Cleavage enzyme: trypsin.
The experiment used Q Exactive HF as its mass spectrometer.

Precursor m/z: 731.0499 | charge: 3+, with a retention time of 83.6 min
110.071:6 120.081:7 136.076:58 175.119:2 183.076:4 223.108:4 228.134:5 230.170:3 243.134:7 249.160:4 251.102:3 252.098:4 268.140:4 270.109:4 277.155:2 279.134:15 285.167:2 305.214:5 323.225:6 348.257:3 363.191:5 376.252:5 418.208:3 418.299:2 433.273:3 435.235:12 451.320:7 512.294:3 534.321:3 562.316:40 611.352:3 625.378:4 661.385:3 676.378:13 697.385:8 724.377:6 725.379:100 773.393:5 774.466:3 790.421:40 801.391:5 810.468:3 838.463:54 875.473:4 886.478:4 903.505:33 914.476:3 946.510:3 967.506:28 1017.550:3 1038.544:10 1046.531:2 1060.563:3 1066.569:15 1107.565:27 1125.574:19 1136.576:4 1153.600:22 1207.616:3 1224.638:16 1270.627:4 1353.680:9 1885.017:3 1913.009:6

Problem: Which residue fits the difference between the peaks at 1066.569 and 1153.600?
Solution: The gap amounts to 87.031; the matching residue is serine (S) at residue mass 87.032.

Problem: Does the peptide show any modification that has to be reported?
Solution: Yes, list a TMTpro tag on the N-terminus.

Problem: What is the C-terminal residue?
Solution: Y (tyrosine).

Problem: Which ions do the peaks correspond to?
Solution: y2 +PY at 279.134, y3 +R at 435.235, y5 +LQ at 676.378, y6 +N at 790.421, y7 +L at 903.505, y8 +Y at 1066.569, y9 +S at 1153.600, y10 +A at 1224.638, y11 +E at 1353.680, b1 +(tmtpro)-A at 376.252, b2 +G at 433.273, b3 +E at 562.316, b4 +Y at 725.379, b5 +L at 838.463, b6 +E at 967.506, b7 +A at 1038.544, b8 +S at 1125.574, b14 at 1913.009, y3-NH3 at 418.208, y6-NH3 at 773.393, y7-NH3 at 886.478, y9-NH3 at 1136.576, y10-NH3 at 1207.616, b8-H2O at 1107.565, b9-H2O at 1270.627, a1 at 348.257, a3 at 534.321, a4 at 697.385, a5 at 810.468, a14 at 1885.017, SY-CO internal at 223.108, LN internal at 228.134, LE internal at 243.134, YL-CO internal at 249.160, SY internal at 251.102, YL internal at 277.155, QR internal at 285.167, NLQR internal at 512.294, Imm-Y at 136.076, intact tag at 305.214

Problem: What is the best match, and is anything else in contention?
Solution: (tmtpro)-AGEYLEASYLNLQRPY - high

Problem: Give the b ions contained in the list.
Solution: b1, b2, b3, b4, b5, b6, b7, b8 and b14.

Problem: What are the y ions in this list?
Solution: y2, y3, y5, y6, y7, y8, y9, y10 and y11.

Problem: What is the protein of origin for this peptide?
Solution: Complement C3 (C3, P01026), residues 1172 to 1187.

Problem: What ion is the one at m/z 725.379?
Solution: That's b4 at m/z 725.379, in other words the first 4 residues (AGEY), charge 1+.